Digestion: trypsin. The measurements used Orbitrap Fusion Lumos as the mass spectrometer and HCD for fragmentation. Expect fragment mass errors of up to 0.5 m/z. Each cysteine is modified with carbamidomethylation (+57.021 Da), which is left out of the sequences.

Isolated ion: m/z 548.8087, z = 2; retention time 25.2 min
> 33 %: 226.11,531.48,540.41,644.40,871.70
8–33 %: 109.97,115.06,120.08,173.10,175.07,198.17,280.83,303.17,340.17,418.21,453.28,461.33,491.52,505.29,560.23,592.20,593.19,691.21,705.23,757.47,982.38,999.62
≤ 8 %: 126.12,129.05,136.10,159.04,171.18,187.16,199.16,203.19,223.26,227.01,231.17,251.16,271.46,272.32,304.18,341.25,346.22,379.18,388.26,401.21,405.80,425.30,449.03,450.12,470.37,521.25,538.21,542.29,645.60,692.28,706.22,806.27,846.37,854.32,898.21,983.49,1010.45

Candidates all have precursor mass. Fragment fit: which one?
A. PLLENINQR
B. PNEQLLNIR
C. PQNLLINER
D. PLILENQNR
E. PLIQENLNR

The answer is C.

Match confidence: almost certain
Matched peaks:
ion	m/z
y1	175.07
a2	198.17
b2	226.11
y2	304.18
b3	340.17
y3-NH3	401.21
y3	418.21
a4	425.30
b4	453.28
y8-H2O^2	491.52
y4	531.48
y5	644.40
y5 isotope	645.60
y6	757.47
y7	871.70
y8	999.62